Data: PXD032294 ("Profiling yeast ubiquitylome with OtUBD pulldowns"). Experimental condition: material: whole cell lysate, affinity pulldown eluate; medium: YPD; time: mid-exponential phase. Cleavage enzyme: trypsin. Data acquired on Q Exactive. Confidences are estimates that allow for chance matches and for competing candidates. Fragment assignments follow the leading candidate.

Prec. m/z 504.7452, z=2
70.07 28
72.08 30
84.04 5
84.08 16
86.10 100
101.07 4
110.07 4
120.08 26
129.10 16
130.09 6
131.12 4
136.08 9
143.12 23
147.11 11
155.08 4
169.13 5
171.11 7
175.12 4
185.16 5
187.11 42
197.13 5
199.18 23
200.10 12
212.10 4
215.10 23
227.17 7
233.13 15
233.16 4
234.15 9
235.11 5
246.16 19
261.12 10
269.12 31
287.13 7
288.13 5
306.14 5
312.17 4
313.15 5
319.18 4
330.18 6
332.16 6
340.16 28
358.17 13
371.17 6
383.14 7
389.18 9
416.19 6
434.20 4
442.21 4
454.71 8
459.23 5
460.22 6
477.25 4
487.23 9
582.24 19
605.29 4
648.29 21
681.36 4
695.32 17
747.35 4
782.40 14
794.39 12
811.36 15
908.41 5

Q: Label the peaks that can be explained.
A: y1 = 147.11, y3 = 383.14, y5 = 582.24, y6 = 695.32, y7 = 794.39, b2 = 215.10, y1-H2O = 129.10, y1-NH3 = 130.09, y7-NH3++ = 389.18, a2 = 187.11, AQS-H2O internal = 269.12, AQS internal = 287.13, immonium V = 72.08, immonium Q-NH3 = 84.04, immonium K-NH3 = 84.08, immonium L/I = 86.10, immonium Q = 101.07

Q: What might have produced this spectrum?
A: DVVLAQSC(mmts)K
Certainty: near certain

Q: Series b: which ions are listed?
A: b2.